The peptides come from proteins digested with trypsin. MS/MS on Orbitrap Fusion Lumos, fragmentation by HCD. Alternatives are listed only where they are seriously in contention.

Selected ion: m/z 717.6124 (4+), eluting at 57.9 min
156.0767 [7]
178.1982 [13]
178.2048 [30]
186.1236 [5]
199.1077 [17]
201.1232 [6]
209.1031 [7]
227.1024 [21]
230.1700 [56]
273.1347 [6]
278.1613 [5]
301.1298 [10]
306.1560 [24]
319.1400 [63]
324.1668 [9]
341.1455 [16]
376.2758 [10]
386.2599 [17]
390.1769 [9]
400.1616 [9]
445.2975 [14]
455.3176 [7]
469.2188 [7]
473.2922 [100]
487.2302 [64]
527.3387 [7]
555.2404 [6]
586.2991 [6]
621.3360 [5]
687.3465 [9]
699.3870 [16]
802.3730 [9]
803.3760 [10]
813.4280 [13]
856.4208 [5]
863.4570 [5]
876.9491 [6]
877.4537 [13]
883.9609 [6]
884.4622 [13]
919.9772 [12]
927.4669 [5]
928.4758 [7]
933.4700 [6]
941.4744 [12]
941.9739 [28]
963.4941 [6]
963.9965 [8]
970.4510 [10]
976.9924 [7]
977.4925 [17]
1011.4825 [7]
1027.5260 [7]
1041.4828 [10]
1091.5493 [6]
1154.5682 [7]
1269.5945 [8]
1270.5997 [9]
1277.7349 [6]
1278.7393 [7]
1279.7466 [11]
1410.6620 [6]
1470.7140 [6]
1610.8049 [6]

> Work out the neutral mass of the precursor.
Subtract 1.00728 from the m/z and multiply the result by 4: 2866.420 Da.

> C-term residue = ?
Tyrosine, Y.

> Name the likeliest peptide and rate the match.
DK(+229.16)PENVDITREPEEALDTVPAHY, 99%

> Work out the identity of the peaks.
230.1700 = cleaved tag, 301.1298 = y2-H2O, 306.1560 = PAH internal, 319.1400 = y2, 341.1455 = PEN internal, 390.1769 = y3, 445.2975 = a2, 469.2188 = y4-H2O, 473.2922 = b2, 487.2302 = y4, 555.2404 = PENVD internal, 586.2991 = y5, 621.3360 = b9++, 687.3465 = y6, 699.3870 = b4, 802.3730 = y7, 813.4280 = b5, 876.9491 = b13++, 941.4744 = b14++, 976.9924 = b15++, 1027.5260 = b7

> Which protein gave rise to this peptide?
6-phosphofructo-2-kinase/fructose-2,6-bisphosphatase 1 (Pfkfb1, P70266), residues 449 to 471.

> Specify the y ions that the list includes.
y2, y3, y4, y5, y6 and y7.

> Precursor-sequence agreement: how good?
The calculated m/z is 717.6120, so the error is +0.6 ppm.

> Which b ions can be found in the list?
b2, b4, b5, b7, b9, b13, b14 and b15.